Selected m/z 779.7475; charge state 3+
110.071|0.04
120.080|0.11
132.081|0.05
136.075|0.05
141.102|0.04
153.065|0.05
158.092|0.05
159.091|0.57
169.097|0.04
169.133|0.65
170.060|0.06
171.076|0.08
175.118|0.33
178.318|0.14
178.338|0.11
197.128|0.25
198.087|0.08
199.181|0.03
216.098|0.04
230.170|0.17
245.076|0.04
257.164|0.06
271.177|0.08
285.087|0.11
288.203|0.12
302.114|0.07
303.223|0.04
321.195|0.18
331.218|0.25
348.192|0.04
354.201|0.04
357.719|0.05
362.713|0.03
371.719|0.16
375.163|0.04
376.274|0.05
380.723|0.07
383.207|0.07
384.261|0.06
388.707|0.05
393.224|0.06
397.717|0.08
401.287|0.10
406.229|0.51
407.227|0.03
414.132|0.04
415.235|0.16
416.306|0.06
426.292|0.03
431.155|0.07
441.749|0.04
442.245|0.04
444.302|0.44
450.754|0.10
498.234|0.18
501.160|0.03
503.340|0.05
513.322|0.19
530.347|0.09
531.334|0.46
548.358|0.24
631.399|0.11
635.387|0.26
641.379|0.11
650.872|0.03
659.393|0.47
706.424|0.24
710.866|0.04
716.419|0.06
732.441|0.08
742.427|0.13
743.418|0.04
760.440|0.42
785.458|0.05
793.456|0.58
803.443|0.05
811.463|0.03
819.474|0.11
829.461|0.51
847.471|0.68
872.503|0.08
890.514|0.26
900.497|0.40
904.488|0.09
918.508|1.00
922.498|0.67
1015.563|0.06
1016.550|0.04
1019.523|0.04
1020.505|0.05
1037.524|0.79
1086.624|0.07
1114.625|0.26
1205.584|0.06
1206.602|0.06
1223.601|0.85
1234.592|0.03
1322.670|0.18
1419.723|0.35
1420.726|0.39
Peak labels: y1 175.118; y2 288.203; y3 401.287; y4 548.358; y5 635.387; y6 706.424; y7 793.456; y8 922.498; y9 1037.524; y10 1223.601; y11 1322.670; y12 1419.723; b1 331.218; b2 444.302; b3 531.334; b4 659.393; b5 760.440; b6 847.471; b7 918.508; b8 1015.563; b9 1114.625; y1-NH3 158.092; y2-NH3 271.177; y3-NH3 384.261; y4-H2O 530.347; y8-H2O 904.488; y9-H2O 1019.523; y9-NH3 1020.505; y10-H2O 1205.584; b2-H2O 426.292; b3-H2O 513.322; b4-H2O 641.379; b5-H2O 742.427; b5-NH3 743.418; b6-H2O 829.461; b7-H2O 900.497; a1 303.223; a2 416.306; a3 503.340; a4 631.399; a5 732.441; a6 819.474; a7 890.514; int(AP-CO) 141.102; int(AP) 169.097; int(PV-CO) 169.133; int(PV) 197.128; int(SQ-H2O) 198.087; int(SQ) 216.098; int(DE) 245.076; int(WD) 302.114; int(SFL) 348.192; int(PVW) 383.207; int(WDE) 431.155; int(PVWD) 498.234; imm. F 120.080; imm. W 159.091; whole tag 230.170; y12 isotope 1420.726
Best match: [TMT6plex]-TISQTSAPVWDESASFLIR
Confidence in the match: high, 99%
Share of listed intensity explained: 82% | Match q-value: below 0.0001 | From protein: Extended synaptotagmin-1 (ESYT1, Q9BSJ8) | Taxon: Homo sapiens | Measured neutral mass: 2336.221 Da | Residues whose order the peaks leave open: none

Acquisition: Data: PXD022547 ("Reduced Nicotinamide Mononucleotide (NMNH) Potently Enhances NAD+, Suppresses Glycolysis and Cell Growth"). The biological material was derived from Homo sapiens. Recorded for this sample: material: cultured cells. Digestion was done with trypsin. MS/MS on Orbitrap Fusion Lumos, fragmentation by HCD.